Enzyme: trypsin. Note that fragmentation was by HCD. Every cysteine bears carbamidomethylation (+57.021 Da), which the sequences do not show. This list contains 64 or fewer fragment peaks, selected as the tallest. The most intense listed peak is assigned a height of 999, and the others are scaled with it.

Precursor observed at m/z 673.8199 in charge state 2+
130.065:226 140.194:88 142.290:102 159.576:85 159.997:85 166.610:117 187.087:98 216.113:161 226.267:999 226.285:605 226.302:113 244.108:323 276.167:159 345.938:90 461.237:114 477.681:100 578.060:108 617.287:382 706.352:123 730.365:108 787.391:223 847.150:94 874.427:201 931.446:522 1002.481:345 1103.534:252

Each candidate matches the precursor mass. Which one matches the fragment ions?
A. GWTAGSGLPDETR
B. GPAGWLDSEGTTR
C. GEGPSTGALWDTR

A (GWTAGSGLPDETR).

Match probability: 99%
Labelled peaks:
216.11,a2
244.11,b2
276.17,y2
617.29,y5
787.39,y7
874.43,y8
931.45,y9
1002.48,y10
1103.53,y11